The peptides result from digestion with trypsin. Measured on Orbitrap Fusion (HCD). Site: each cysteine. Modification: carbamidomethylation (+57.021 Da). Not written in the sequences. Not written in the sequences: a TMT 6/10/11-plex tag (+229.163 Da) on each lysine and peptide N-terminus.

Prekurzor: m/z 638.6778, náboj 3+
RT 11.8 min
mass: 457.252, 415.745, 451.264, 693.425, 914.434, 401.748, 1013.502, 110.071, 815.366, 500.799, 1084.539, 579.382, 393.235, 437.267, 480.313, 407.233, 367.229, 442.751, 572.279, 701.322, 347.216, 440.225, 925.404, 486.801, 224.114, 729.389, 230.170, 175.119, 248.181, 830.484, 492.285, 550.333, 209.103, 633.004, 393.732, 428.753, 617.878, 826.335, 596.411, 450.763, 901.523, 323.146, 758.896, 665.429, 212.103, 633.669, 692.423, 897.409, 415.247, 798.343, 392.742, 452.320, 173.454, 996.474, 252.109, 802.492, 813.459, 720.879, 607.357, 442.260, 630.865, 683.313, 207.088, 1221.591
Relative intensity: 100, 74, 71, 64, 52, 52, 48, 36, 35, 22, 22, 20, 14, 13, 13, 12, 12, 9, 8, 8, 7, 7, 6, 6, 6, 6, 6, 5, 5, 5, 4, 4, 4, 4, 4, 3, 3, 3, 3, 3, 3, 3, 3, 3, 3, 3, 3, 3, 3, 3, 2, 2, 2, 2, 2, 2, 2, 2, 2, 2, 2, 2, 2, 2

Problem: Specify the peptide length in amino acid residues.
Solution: Residue count: 15.

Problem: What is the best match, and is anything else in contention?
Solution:
- HIVNHAVVNEDPNAR: near certain

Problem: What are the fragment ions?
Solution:
| m/z | ion |
|---|---|
| 110.071 | H immonium |
| 175.119 | y1 |
| 209.103 | internal-HA |
| 212.103 | internal-PN |
| 224.114 | internal-NH-28 |
| 230.170 | tag ion |
| 252.109 | internal-NH |
| 323.146 | internal-NHA |
| 347.216 | b4^2+ |
| 367.229 | b1 |
| 407.233 | b5-17^2+ |
| 415.745 | b5^2+ |
| 440.225 | y4-17 |
| 442.260 | b6-18^2+ |
| 442.751 | b6-17^2+ |
| 451.264 | b6^2+ |
| 452.320 | a2 |
| 457.252 | y4 |
| 480.313 | b2 |
| 492.285 | b7-17^2+ |
| 500.799 | b7^2+ |
| 550.333 | b8^2+ |
| 572.279 | y5 |
| 579.382 | b3 |
| 607.357 | b9^2+ |
| 633.004 | precursor-17^3+ |
| 665.429 | a4 |
| 683.313 | y6-18 |
| 693.425 | b4 |
| 701.322 | y6 |
| 720.879 | b11-17^2+ |
| 729.389 | b11^2+ |
| 798.343 | y7-17 |
| 802.492 | a5 |
| 813.459 | b5-17 |
| 815.366 | y7 |
| 830.484 | b5 |
| 897.409 | y8-17 |
| 901.523 | b6 |
| 914.434 | y8 |
| 996.474 | y9-17 |
| 1013.502 | y9 |
| 1084.539 | y10 |
| 1221.591 | y11 |